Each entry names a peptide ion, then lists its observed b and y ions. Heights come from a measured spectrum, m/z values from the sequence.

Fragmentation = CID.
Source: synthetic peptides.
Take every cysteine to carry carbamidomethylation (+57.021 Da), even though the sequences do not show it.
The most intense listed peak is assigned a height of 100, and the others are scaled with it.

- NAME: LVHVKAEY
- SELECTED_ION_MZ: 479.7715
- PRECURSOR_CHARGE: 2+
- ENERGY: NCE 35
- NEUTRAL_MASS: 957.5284
mz & intensity & label \\
182.081 & 7 & y1 \\
213.160 & 3 & b2 \\
350.219 & 9 & b3 \\
373.695 & 100 & y6^2 \\
382.161 & 1 & y3 \\
389.235 & 12 & b7^2 \\
423.229 & 11 & y7^2 \\
449.287 & 9 & b4 \\
510.256 & 4 & y4 \\
609.324 & 13 & y5 \\
648.419 & 2 & b6 \\
746.383 & 14 & y6 \\
777.462 & 10 & b7 \\
//

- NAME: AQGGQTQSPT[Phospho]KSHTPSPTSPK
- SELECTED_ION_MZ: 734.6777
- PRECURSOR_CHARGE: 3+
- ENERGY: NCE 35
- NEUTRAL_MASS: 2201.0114
mz & intensity & label \\
244.166 & 4 & y2 \\
257.124 & 2 & b3 \\
314.146 & 3 & b4 \\
331.198 & 3 & y3 \\
357.195 & 1 & y7^2 \\
407.719 & 3 & y8^2 \\
442.204 & 3 & b5 \\
476.248 & 3 & y9^2 \\
519.764 & 7 & y10^2 \\
529.298 & 8 & y5 \\
543.252 & 3 & b6 \\
582.756 & 3 & b11^2 \\
583.812 & 3 & y11^2 \\
616.330 & 4 & y6 \\
626.272 & 4 & b12^2 \\
671.311 & 7 & b7 \\
674.319 & 17 & y12^2 \\
694.801 & 18 & b13^2 \\
713.383 & 76 & y7 \\
722.845 & 100 & y13^2 \\
745.325 & 6 & b14^2 \\
758.343 & 2 & b8 \\
766.361 & 2 & y14^2 \\
793.852 & 3 & b15^2 \\
814.430 & 30 & y8 \\
830.391 & 5 & y15^2 \\
837.368 & 2 & b16^2 \\
880.914 & 13 & y16^2 \\
885.894 & 1 & b17^2 \\
936.418 & 8 & b18^2 \\
944.944 & 35 & y17^2 \\
951.489 & 5 & y9 \\
973.454 & 8 & y18^2 \\
979.934 & 8 & b19^2 \\
1001.965 & 84 & y19^2 \\
1028.460 & 6 & b20^2 \\
1036.410 & 2 & b10 \\
1038.521 & 7 & y10 \\
1065.994 & 1 & y20^2 \\
1164.505 & 2 & b11 \\
//

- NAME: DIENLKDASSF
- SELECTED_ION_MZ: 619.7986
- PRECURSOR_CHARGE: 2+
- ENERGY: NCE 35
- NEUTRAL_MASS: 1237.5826
mz & intensity & label \\
229.118 & 20 & b2 \\
253.118 & 40 & y2 \\
340.150 & 21 & y3 \\
357.195 & 2 & b6^2 \\
358.161 & 14 & b3 \\
411.187 & 3 & y4 \\
441.222 & 2 & y8^2 \\
450.227 & 3 & b8^2 \\
472.204 & 18 & b4 \\
493.743 & 8 & b9^2 \\
505.743 & 34 & y9^2 \\
526.214 & 15 & y5 \\
537.259 & 34 & b10^2 \\
562.285 & 5 & y10^2 \\
585.288 & 82 & b5 \\
654.309 & 100 & y6 \\
713.383 & 7 & b6 \\
767.393 & 22 & y7 \\
828.410 & 7 & b7 \\
881.436 & 45 & y8 \\
899.447 & 54 & b8 \\
986.479 & 56 & b9 \\
1010.479 & 50 & y9 \\
1073.511 & 44 & b10 \\
//

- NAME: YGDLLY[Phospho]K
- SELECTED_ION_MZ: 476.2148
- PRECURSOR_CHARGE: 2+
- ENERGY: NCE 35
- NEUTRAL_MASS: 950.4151
mz & intensity & label \\
147.113 & 3 & y1 \\
221.092 & 31 & b2 \\
336.119 & 59 & b3 \\
366.172 & 1 & y5^2 \\
390.142 & 52 & y2 \\
449.203 & 25 & b4 \\
503.227 & 100 & y3 \\
562.287 & 15 & b5 \\
616.311 & 53 & y4 \\
731.338 & 81 & y5 \\
788.359 & 65 & y6 \\
805.317 & 10 & b6 \\
//

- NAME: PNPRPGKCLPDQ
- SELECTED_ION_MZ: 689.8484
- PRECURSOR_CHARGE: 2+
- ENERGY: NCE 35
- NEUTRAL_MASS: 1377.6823
mz & intensity & label \\
212.103 & 4 & b2 \\
262.103 & 5 & y2 \\
359.156 & 31 & y3 \\
374.217 & 1 & b7^2 \\
454.232 & 3 & b8^2 \\
465.257 & 17 & b4 \\
472.240 & 5 & y4 \\
510.774 & 5 & b9^2 \\
559.300 & 6 & b10^2 \\
562.310 & 3 & b5 \\
584.301 & 67 & y10^2 \\
616.814 & 100 & b11^2 \\
619.331 & 2 & b6 \\
632.271 & 7 & y5 \\
641.322 & 17 & y11^2 \\
747.426 & 10 & b7 \\
760.366 & 1 & y6 \\
817.387 & 2 & y7 \\
907.457 & 3 & b8 \\
914.440 & 22 & y8 \\
1020.541 & 68 & b9 \\
1070.541 & 1 & y9 \\
1167.594 & 20 & y10 \\
1232.620 & 5 & b11 \\
//

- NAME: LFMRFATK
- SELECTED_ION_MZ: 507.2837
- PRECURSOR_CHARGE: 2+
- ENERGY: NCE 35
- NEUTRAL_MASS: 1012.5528
mz & intensity & label \\
147.113 & 6 & y1 \\
233.637 & 6 & y4^2 \\
248.160 & 18 & y2 \\
261.160 & 19 & b2 \\
319.198 & 4 & y3 \\
377.207 & 15 & y6^2 \\
434.231 & 2 & b7^2 \\
450.742 & 56 & y7^2 \\
466.266 & 8 & y4 \\
548.301 & 13 & b4 \\
622.367 & 17 & y5 \\
695.370 & 8 & b5 \\
753.408 & 100 & y6 \\
766.407 & 67 & b6 \\
867.455 & 87 & b7 \\
900.476 & 17 & y7 \\
//

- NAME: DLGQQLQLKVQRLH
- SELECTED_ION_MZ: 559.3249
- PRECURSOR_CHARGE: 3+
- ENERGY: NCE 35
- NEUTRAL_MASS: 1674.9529
mz & intensity & label \\
229.118 & 5 & b2 \\
390.746 & 2 & y6^2 \\
447.288 & 2 & y7^2 \\
511.317 & 4 & y8^2 \\
542.257 & 2 & b5 \\
553.320 & 1 & y4 \\
567.859 & 6 & y9^2 \\
631.888 & 8 & y10^2 \\
652.389 & 2 & y5 \\
655.341 & 2 & b6 \\
695.917 & 6 & y11^2 \\
724.428 & 100 & y12^2 \\
760.949 & 4 & b13^2 \\
//

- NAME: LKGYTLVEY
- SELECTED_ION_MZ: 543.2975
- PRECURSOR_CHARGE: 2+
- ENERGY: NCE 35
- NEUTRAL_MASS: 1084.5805
mz & intensity & label \\
182.081 & 25 & y1 \\
242.186 & 6 & b2 \\
311.124 & 22 & y2 \\
388.239 & 1 & b7^2 \\
410.192 & 11 & y3 \\
452.761 & 11 & b8^2 \\
462.271 & 14 & b4 \\
523.276 & 8 & y4 \\
563.319 & 10 & b5 \\
624.324 & 13 & y5 \\
676.403 & 20 & b6 \\
775.471 & 100 & b7 \\
787.387 & 1 & y6 \\
844.409 & 10 & y7 \\
904.514 & 73 & b8 \\
972.504 & 1 & y8 \\
//